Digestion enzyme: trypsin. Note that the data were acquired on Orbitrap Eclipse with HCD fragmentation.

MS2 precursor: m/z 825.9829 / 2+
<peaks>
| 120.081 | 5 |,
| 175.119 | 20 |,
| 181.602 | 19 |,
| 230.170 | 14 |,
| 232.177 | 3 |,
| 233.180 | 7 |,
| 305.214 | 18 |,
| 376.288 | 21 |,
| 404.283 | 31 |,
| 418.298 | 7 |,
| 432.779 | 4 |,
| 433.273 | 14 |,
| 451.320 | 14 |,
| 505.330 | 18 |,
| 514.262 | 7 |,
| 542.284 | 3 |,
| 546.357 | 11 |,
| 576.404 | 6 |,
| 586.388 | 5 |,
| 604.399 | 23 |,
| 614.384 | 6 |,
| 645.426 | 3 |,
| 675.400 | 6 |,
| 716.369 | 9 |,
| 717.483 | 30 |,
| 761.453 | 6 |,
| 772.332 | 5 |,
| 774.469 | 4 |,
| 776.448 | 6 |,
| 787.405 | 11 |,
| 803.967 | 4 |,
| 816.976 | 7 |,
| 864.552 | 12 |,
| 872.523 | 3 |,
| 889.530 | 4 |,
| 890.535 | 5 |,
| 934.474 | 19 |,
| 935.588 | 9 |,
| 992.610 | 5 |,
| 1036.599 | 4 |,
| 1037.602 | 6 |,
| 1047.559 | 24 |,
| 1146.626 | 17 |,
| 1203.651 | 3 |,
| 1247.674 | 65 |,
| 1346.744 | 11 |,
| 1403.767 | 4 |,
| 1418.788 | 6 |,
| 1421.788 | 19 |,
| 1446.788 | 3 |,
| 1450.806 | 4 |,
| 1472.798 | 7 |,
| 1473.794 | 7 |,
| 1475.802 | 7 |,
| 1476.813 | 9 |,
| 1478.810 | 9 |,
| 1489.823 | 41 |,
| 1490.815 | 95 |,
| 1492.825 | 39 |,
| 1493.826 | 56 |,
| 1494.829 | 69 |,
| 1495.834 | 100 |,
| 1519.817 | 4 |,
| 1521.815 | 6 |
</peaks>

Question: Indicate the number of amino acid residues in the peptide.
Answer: 12 residues.

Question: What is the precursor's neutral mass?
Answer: 1649.951 Da; that is (m/z − 1.00728) times 2.

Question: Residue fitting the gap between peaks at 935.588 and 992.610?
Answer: It works out to 57.022, which fits glycine (G) (residue mass 57.021).

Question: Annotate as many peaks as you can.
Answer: [(175.119, "y1 +R"), (716.369, "y6"), (787.405, "y7 +A"), (934.474, "y8 +F"), (1047.559, "y9 +L"), (1146.626, "y10 +V"), (1247.674, "y11 +T"), (404.283, "b1 +(tmtpro)-V"), (505.330, "b2 +T"), (604.399, "b3 +V"), (717.483, "b4 +L"), (864.552, "b5 +F"), (935.588, "b6 +A"), (992.610, "b7 +G"), (514.262, "y4-NH3"), (586.388, "b3-H2O"), (376.288, "a1"), (576.404, "a3"), (816.976, "precursor-H2O²⁺"), (120.081, "imm(F)"), (305.214, "cleaved tag")]

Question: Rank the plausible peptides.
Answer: (tmtpro)-VTVLFAGQNIER
Est. probability: 0.99

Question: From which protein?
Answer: Filamin-C (Flnc, Q8VHX6), residues 351 to 362.